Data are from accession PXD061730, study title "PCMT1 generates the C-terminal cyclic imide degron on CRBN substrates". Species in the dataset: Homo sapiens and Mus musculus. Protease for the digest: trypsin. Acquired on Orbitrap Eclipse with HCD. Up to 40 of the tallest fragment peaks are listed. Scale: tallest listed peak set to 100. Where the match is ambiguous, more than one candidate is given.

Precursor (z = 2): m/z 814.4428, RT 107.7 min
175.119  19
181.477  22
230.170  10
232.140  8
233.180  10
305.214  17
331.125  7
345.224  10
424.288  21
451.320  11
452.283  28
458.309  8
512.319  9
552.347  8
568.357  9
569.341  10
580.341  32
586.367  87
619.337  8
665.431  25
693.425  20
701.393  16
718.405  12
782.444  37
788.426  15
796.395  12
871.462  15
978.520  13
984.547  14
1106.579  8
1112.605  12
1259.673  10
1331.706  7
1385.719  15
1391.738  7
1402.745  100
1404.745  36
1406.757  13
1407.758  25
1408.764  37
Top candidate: (tmtpro)-FQIM(ox)SDQIIGR
Probability: 99%
PTMs: a TMTpro tag on the N-terminus and oxidation on M4
Molecular formula: C65[13C]7H119N17[15N]2O21S
Monoisotopic mass: 1626.8724 Da
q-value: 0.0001
Protein match: Heat shock factor-binding protein 1 (Hsbp1, Q9CQZ1)
Location: 27-37
Precursor neutral mass: 1626.871 Da
Peaks accounted for:
- 175.119: y(1)
- 232.140: y(2)
- 345.224: y(3)
- 458.309: y(4)
- 586.367: y(5)
- 701.393: y(6)
- 788.426: y(7)
- 452.283: b(1)
- 580.341: b(2)
- 693.425: b(3)
- 569.341: y(5)-NH3
- 871.462: y(8)-CH4SO
- 984.547: y(9)-CH4SO
- 1112.605: y(10)-CH4SO
- 978.520: b(6)-CH4SO
- 1106.579: b(7)-CH4SO
- 424.288: a(1)
- 552.347: a(2)
- 665.431: a(3)
- 782.444: precursor-CH4SO²⁺
- 331.125: internal SDQ
- 305.214: tag ion